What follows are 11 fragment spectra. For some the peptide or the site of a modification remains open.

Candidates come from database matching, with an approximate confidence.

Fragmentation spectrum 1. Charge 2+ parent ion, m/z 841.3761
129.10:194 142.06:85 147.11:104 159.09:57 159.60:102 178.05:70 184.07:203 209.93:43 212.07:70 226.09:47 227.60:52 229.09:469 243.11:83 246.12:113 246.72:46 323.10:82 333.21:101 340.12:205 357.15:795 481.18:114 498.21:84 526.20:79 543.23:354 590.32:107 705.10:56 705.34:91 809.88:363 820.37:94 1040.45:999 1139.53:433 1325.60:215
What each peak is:
y1+	147.11
y3+	333.21
y5+	590.32
y6+	705.34
y7+	820.37
y9+	1040.45
y10+	1139.53
y11+	1325.60
b2+	229.09
b3+	357.15
b4+	543.23
y1-H2O+	129.10
b2-NH3+	212.07
b3-NH3+	340.12
b4-NH3+	526.20
int NQ	243.11
immonium W	159.09
Interpretation: [+57.0215]-GNQWVGYDDQESVK (0.60) / something else (0.40)
Measured neutral mass: 1680.738 Da

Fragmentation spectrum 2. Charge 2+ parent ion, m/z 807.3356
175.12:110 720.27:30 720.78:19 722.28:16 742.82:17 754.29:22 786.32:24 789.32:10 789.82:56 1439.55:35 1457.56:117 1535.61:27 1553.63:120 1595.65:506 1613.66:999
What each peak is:
y1+	175.12
y12++	742.82
b12+	1439.55
b12++	720.27
p+	1613.66
Interpretation: ESAREEEEAEQER and a sodium ion in place of a proton (+21.982 Da), position not fixed by the fragments (0.40) / something else (0.60)
Measured neutral mass: 1612.657 Da

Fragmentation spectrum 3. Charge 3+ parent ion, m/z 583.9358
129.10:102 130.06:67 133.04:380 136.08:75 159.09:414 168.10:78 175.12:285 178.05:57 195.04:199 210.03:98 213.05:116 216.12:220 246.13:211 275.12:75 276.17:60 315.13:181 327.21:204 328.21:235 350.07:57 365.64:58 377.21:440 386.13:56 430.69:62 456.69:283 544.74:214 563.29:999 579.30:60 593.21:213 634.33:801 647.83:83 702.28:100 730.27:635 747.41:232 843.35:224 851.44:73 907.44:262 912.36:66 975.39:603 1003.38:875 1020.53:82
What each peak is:
y1+	175.12
y2+	276.17
y3+	377.21
y4+	563.29
y5+	634.33
y6+	747.41
y7+	907.44
y8+	1020.53
y9++	579.30
y10++	647.83
b2+	213.05
b5+	593.21
b6+	730.27
b6++	365.64
b7+	843.35
b8+	1003.38
b2-H2O+	195.04
a6+	702.28
a8+	975.39
int HH	275.12
immonium C(cam)	133.04
immonium W	159.09
Interpretation: DN[-17.0265]GWHHIC[+57.0215]IAWTTR (0.70) / something else (0.30)
Measured neutral mass: 1748.786 Da

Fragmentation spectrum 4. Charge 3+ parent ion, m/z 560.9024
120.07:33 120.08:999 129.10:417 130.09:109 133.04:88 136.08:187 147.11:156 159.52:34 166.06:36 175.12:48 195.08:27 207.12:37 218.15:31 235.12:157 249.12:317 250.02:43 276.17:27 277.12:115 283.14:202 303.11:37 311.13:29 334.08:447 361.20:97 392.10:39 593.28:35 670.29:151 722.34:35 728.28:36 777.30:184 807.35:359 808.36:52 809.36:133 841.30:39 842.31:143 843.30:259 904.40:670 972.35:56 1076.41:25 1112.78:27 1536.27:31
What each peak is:
y1+	147.11
y2+	218.15
y5+	670.29
y6+	807.35
y7+	904.40
b7+	777.30
y1-H2O+	129.10
y1-NH3+	130.09
int C[+57.0215]AA	303.11
int C[+57.0215]C[+57.0215]A	392.10
immonium C(cam)	133.04
immonium Y	136.08
Interpretation: KC[+57.0215]C[+57.0215]AAADPHEC[+57.0215]YAK (0.90)
Formula: C68H105N21O23S3 | Mass error: -0.0 ppm | Explained intensity: 41% | Measured neutral mass: 1679.685 Da | Stretches of unproven order: K1-D7, E10-Y12

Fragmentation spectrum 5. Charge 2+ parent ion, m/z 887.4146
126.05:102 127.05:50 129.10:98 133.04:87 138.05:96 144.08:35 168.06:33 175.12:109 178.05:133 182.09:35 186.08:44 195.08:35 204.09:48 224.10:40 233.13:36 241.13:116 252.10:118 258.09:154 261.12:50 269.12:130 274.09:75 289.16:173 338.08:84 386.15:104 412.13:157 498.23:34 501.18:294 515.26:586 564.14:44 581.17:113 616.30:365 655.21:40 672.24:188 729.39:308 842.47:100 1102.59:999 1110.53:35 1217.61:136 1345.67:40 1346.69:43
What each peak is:
y1+	175.12
y2+	289.16
y4+	515.26
y5+	616.30
y6+	729.39
y7+	842.47
y9+	1102.59
y10+	1217.61
y11+	1345.67
b2+	269.12
b5+	672.24
y4-NH3+	498.23
b2-NH3+	252.10
b3-NH3+	412.13
b5-NH3+	655.21
a1+	144.08
a2+	241.13
int PY-CO	233.13
int PC[+57.0215]	258.09
int PY	261.12
int PC[+57.0215]Q	386.15
int PC[+57.0215]QD	501.18
immonium C(cam)	133.04
Interpretation: [+57.0215]-NPC[+57.0215]QDPYILTPENR (0.40) / something else (0.60)
Measured neutral mass: 1772.815 Da

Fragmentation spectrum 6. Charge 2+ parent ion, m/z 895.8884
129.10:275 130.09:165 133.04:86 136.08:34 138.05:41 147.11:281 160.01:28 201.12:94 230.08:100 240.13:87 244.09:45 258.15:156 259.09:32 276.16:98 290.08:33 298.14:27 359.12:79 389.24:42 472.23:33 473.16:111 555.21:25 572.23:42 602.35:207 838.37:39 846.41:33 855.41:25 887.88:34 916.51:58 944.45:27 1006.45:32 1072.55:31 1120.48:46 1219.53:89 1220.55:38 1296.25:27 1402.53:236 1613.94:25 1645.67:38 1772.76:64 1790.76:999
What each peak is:
y1+	147.11
y2+	276.16
y3+	389.24
y7+	855.41
y9+	1120.48
y14++	838.37
b2+	230.08
b3+	359.12
b4+	473.16
b5+	572.23
b12+	1402.53
y1-H2O+	129.10
y1-NH3+	130.09
y2-H2O+	258.15
b5-NH3+	555.21
p+	1790.76
int NE	244.09
immonium Y	136.08
Interpretation: DNENVVNEYSSELEK + a sodium ion in place of a proton (+21.982 Da) (site open) (0.90)
Measured neutral mass: 1789.762 Da

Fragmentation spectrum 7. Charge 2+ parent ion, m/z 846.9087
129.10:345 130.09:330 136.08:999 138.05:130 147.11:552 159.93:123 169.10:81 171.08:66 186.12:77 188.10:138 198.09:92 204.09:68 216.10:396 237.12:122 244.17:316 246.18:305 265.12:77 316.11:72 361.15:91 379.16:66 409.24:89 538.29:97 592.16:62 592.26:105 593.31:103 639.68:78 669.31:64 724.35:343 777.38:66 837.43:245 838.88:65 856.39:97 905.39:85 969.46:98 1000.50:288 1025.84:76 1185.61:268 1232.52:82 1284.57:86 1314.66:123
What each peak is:
y1+	147.11
y2+	246.18
y3+	409.24
y4+	538.29
y6+	724.35
y7+	837.43
y8+	1000.50
y9+	1185.61
y9++	593.31
y10+	1314.66
b2+	216.10
b3+	379.16
b6+	856.39
b7+	969.46
b10+	1284.57
y1-H2O+	129.10
y1-NH3+	130.09
b2-H2O+	198.09
b3-H2O+	361.15
a2+	188.10
int TY-CO	237.12
int TY	265.12
int GEE	316.11
immonium Y	136.08
Interpretation: NTYEK[+57.0215]YLGEEYVK (0.75) / something else (0.25)
Measured neutral mass: 1691.803 Da

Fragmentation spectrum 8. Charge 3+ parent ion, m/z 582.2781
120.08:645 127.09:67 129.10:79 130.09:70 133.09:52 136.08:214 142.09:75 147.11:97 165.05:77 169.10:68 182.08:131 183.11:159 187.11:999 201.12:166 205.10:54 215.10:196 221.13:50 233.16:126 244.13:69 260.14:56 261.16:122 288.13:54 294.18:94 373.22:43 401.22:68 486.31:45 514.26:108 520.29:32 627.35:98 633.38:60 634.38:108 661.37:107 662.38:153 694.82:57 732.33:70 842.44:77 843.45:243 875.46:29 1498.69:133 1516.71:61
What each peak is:
y1+	147.11
y2+	294.18
y4+	514.26
y5+	627.35
y7+	875.46
y12++	694.82
y13+	1516.71
y1-H2O+	129.10
y1-NH3+	130.09
y13-H2O+	1498.69
a2+	201.12
immonium F	120.08
immonium Y	136.08
Interpretation: EVQGFESATFLGYFK plus a sodium ion in place of a proton (+21.982 Da), site not determined (0.90)
Measured neutral mass: 1743.812 Da

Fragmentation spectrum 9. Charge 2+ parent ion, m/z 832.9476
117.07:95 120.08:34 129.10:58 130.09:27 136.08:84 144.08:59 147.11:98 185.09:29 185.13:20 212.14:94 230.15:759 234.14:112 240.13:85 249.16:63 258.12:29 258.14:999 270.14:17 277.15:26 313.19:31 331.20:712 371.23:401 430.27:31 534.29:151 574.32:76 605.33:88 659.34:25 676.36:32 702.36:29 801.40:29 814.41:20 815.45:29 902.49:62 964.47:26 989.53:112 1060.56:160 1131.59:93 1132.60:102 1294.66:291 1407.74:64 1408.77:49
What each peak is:
y1+	147.11
y2+	234.14
y3+	331.20
y4+	430.27
y6+	574.32
y9+	902.49
y10+	989.53
y11+	1060.56
y12+	1131.59
y13+	1294.66
y14+	1407.74
b2+	258.14
b3+	371.23
b4+	534.29
b5+	605.33
b6+	676.36
y1-H2O+	129.10
y1-NH3+	130.09
y3-H2O+	313.19
b2-H2O+	240.13
a1+	117.07
a2+	230.15
int PS	185.09
int IY-CO	249.16
int IY	277.15
immonium Y	136.08
Interpretation: [+57.0215]-SLIYAASSLQSGVPSK (0.75) / something else (0.25)
Measured neutral mass: 1663.881 Da

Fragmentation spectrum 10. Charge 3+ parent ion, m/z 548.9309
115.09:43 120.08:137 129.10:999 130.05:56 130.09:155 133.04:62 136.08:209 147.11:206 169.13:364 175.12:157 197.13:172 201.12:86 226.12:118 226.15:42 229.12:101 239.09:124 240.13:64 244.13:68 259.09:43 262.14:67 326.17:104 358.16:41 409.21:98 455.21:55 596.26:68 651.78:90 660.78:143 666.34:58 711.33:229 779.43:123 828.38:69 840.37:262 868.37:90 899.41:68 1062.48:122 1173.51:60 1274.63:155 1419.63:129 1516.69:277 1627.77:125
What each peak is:
y1+	175.12
y10++	596.26
y12+	1419.63
y13+	1516.69
b2+	226.15
b7+	779.43
y10-H2O+	1173.51
Interpretation: KPEVLPDEVPEALR + an iron(III) ion in place of three protons (+52.911 Da) (site open) (0.40) / something else (0.60)
Measured neutral mass: 1643.771 Da

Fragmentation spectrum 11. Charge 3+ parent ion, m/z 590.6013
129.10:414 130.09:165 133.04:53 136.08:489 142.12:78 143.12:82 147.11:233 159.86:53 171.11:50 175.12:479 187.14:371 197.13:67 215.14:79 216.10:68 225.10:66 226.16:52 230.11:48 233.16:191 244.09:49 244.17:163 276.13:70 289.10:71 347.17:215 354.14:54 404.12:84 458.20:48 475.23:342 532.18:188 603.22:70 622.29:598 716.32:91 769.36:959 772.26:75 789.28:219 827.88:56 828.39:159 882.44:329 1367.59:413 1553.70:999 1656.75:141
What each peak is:
y1+	175.12
y3+	347.17
y4+	475.23
y5+	622.29
y6+	769.36
y7+	882.44
b2+	244.09
b3+	404.12
b4+	532.18
b5+	603.22
b7+	789.28
y4-NH3+	458.20
b7-NH3+	772.26
a2+	216.10
int FQ	276.13
int C[+57.0215]Q	289.10
immonium C(cam)	133.04
Interpretation: [+57.0215]-GEC[+57.0215]QAEGVLFFQGDR (0.65) / GE[+57.0215]C[+57.0215]QAEGVLFFQGDR (0.05) / something else (0.30)
The site of the modification is ambiguous.
Measured neutral mass: 1768.782 Da

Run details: The material is from Homo sapiens. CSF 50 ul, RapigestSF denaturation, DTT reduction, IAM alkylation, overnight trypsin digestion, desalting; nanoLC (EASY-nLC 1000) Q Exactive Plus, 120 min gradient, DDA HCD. Enzyme used for proteolysis: trypsin. These are deconvoluted peaks, so an ion of higher charge, the precursor included, can appear at its 1+ m/z.